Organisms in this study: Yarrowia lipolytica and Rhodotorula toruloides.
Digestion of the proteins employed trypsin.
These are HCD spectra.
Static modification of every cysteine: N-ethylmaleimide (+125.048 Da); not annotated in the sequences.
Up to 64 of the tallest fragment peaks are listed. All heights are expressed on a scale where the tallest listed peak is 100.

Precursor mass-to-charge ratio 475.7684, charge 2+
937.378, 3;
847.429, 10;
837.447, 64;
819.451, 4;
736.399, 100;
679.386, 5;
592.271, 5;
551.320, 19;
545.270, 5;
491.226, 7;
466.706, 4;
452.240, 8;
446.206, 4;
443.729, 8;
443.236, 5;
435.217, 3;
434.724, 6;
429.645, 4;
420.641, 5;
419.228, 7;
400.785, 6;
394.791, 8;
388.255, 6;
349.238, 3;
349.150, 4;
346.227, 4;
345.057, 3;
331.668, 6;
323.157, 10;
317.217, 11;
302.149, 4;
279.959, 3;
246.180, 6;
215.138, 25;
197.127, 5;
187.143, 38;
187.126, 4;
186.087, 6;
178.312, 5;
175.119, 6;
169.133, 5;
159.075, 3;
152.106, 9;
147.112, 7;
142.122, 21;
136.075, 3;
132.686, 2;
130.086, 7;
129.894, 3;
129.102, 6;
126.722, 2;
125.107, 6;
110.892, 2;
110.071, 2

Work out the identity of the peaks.
y1 +K: 147.112
y2 +V: 246.180
y3 +A: 317.217
y4 +A: 388.255
y5 +Y: 551.320
y6 +Q: 679.386
y7 +G: 736.399
y8 +T: 837.447
y8^2: 419.228
b2 +LT: 215.138
y1-H2O: 129.102
y1-NH3: 130.086
y8-H2O: 819.451
b2-H2O: 197.127
b5-H2O: 545.270
a2: 187.143
TG internal: 159.075
GQ internal: 186.087
GQY internal: 349.150
Y immonium: 136.075

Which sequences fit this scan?
LTGQYAAVK [firm, 99%]